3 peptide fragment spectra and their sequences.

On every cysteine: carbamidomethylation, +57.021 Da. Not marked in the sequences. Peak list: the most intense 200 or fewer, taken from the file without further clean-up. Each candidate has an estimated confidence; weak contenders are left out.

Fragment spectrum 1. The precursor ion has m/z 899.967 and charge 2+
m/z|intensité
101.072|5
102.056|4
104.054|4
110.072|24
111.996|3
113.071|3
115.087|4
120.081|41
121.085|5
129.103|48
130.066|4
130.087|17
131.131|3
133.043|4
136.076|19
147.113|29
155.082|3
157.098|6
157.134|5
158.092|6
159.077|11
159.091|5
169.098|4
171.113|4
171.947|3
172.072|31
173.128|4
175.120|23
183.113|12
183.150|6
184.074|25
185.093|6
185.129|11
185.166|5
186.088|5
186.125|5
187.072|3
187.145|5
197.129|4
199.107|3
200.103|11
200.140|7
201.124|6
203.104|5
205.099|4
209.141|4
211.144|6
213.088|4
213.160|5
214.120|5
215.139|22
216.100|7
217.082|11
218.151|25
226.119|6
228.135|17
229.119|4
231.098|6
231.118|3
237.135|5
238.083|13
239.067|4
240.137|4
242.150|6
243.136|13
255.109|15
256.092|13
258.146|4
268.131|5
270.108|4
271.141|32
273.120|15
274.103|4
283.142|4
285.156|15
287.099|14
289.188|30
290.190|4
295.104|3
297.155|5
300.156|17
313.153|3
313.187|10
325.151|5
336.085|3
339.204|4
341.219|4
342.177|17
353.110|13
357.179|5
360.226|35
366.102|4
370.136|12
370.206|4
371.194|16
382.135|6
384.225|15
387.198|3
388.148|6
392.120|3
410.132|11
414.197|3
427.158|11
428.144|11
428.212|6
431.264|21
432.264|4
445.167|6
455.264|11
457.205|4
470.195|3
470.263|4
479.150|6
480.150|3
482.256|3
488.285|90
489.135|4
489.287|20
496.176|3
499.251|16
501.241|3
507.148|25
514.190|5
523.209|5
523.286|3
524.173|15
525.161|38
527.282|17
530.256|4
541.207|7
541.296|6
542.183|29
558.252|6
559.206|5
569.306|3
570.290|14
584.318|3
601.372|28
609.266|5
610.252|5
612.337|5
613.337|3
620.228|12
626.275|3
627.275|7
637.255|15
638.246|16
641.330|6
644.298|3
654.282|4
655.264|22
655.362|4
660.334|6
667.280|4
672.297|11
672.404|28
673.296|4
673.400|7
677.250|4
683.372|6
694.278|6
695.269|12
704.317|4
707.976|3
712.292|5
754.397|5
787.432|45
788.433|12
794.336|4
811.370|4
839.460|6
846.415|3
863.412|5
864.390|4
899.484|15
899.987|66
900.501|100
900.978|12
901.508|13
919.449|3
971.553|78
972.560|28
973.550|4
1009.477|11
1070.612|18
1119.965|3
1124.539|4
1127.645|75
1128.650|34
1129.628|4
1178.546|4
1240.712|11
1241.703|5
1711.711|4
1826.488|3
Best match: NGTDGNLGVAIDAIGAAAAK (very strong, 99%)
Theoretical neutral mass: 1797.9221 Da
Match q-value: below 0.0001
Protein's organism: Neurospora crassa
Order not shown by the fragments: N1-G2, A10-I11
Annotation: y1-H2O 129.103; y1-NH3 130.087; y1 147.113; GV internal 157.098; AI-CO internal 157.134; GT internal 159.077; LG internal 171.113; b2 172.072; AI internal 185.129; DA internal 187.072; GAA internal 200.103; y2-H2O 200.140; y2-NH3 201.124; AAA internal 214.120; TD internal 217.082; y2 218.151; NL internal 228.135; ID internal 229.119; AIG internal 242.150; b3-H2O 255.109; b3-NH3 256.092; GAAA internal 271.141; b3 273.120; GTD internal 274.103; GNL internal 285.156; DGN internal 287.099; y3 289.188; y3 M+1 290.190; AID internal 300.156; AIGA internal 313.187; LGVA internal 341.219; GNLG internal 342.177; DAIG internal 357.179; y4 360.226; b4-H2O 370.136; AIDA internal 371.194; NLGV internal 384.225; b4 388.148; b5-H2O 427.158; b5-NH3 428.144; y5 431.264; y5 M+1 432.264; b5 445.167; y6 488.285; y6 M+1 489.287; b6-H2O 541.207; b6-NH3 542.183; b6 559.206; y7 601.372; a7 644.298; b7-H2O 654.282; b7-NH3 655.264; b7 672.297; y8 672.404; b7 M+1 673.296; b8-NH3 712.292; y9 787.432; y9 M+1 788.433; b9-NH3 811.370; y11 971.553; y11 M+1 972.560; y12 1070.612; y13 1127.645; y13 M+1 1128.650; y14 1240.712

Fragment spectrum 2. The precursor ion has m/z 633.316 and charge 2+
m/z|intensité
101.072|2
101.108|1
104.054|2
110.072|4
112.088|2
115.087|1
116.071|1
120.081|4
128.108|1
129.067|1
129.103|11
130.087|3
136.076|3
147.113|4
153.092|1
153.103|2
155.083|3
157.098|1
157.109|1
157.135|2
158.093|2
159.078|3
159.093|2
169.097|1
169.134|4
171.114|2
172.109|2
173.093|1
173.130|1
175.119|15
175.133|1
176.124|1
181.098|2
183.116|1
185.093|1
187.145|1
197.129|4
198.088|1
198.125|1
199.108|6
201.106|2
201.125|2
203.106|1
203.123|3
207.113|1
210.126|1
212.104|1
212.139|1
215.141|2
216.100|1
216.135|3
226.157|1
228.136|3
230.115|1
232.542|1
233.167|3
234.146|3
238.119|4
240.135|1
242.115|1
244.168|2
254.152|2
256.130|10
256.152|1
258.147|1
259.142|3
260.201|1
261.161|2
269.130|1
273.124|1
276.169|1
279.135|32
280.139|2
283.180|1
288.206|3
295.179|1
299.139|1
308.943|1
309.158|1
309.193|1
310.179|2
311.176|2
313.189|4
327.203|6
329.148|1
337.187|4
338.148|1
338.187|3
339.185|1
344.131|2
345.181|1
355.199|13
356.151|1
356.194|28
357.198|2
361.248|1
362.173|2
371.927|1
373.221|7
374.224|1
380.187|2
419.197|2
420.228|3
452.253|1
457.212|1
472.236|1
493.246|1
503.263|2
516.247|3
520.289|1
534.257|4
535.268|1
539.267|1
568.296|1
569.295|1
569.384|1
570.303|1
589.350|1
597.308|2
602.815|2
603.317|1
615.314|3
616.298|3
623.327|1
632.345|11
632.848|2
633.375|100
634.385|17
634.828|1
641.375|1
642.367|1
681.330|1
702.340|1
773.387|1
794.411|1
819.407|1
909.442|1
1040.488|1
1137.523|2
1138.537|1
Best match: KPMDLSTMQSK (strong, 90%)
Theoretical neutral mass: 1264.6155 Da
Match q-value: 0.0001
Protein's organism: Neurospora crassa
Order not shown by the fragments: S6-T7, M8-Q9
Annotation: imm. Q 101.072; a1 101.108; imm. M 104.054; y1-H2O 129.103; y1-NH3 130.087; y1 147.113; y2-H2O 216.135; b2 226.157; y2 234.146; b3-H2O 339.185; y3-NH3 345.181; y4 493.246; y6 681.330; b7 773.387; y7 794.411; y8 909.442; y9 1040.488; y10 1137.523

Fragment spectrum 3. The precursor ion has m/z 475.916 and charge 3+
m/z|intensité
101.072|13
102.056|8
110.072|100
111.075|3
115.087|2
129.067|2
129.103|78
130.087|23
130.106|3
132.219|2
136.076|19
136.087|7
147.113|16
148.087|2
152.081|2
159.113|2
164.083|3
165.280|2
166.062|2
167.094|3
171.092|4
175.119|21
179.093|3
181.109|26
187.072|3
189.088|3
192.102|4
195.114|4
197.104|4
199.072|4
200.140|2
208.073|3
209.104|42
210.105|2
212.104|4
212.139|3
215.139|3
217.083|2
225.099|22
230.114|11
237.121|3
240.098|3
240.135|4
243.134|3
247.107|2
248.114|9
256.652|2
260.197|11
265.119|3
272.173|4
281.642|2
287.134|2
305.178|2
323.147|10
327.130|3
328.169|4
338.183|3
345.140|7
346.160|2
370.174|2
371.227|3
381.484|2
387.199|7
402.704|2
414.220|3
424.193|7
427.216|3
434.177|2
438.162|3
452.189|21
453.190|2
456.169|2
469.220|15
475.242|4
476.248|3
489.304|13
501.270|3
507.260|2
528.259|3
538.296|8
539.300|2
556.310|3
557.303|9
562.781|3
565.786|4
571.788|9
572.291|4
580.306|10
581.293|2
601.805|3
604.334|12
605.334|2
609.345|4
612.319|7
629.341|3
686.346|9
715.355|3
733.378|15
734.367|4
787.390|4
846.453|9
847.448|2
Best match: HAGGEKLEDTQLK (very strong, 99%)
Theoretical neutral mass: 1424.7260 Da
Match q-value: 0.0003
Protein's organism: Neurospora crassa
Order not shown by the fragments: H1-A2, T10-Q11
Annotation: imm. Q 101.072; imm. E 102.056; imm. H 110.072; imm. H M+1 111.075; AG internal 129.067; y1-H2O 129.103; y1-NH3 130.087; y1-H2O M+1 130.106; y1 147.113; a2 181.109; GE internal 187.072; DT-CO internal 189.088; DT-H2O internal 199.072; b2 209.104; b2 M+1 210.105; TQ-H2O internal 212.104; LE-CO internal 215.139; DT internal 217.083; TQ internal 230.114; LE internal 243.134; b3-H2O 248.114; y2 260.197; b6-H2O++ 281.642; b4 323.147; DTQ-H2O internal 327.130; b7-H2O++ 338.183; DTQ internal 345.140; y3-NH3 371.227; b8-H2O++ 402.704; a5 424.193; b5-H2O 434.177; b5 452.189; b5 M+1 453.190; b9++ 469.220; y4 489.304; y5 604.334; y5 M+1 605.334; y6 733.378; y7 846.453

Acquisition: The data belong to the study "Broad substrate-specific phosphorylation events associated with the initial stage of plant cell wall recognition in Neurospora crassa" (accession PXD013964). Sample origin: Neurospora crassa. Experimental condition: strain: FGSC 2489; genotype: wild type; medium: Vogel's salts, pre-grown on 2% sucrose; treatment: D-xylose; dose: 2 mM; time: 2 minute. Enzyme: trypsin. MS used: Q Exactive.